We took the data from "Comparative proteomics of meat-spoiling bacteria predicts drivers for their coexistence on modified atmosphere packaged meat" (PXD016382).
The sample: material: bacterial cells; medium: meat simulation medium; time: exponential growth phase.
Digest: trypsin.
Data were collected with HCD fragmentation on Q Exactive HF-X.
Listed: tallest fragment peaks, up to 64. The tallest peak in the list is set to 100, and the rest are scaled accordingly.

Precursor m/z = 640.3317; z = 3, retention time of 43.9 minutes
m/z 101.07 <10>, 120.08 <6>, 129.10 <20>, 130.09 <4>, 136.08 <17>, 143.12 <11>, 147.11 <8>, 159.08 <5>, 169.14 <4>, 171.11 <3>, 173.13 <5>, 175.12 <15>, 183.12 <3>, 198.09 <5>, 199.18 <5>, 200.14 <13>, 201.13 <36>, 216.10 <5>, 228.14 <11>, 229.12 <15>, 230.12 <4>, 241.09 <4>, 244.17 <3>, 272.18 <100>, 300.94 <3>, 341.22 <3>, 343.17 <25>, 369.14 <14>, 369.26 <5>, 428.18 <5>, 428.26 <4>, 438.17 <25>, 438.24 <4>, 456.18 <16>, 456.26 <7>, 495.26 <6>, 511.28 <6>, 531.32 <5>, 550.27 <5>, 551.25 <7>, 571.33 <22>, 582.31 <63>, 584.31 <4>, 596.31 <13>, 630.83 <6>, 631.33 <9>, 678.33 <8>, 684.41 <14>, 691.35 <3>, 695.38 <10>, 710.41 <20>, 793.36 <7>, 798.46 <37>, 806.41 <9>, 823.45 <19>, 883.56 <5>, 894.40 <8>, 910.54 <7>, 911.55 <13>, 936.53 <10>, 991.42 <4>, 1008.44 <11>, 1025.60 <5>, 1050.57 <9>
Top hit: RVISDLNLNTDQYDPR
How sure: 99%
PTMs: none
Elemental formula: C81H131N25O29
Calculated mass: 1917.9545 Da
Precursor error: +9.8 ppm
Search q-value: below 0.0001
Assignments: 101.07 Q immonium, 120.08 b2-NH3(2+), 136.08 Y immonium, 175.12 y1, 272.18 y2, 341.22 internal LNL, 343.17 internal DLN, 369.26 b3, 550.27 y4, 571.33 b5, 678.33 y5, 684.41 b6, 793.36 y6, 798.46 b7, 894.40 y7, 911.55 b8, 991.42 y8-NH3, 1008.44 y8, 1025.60 b9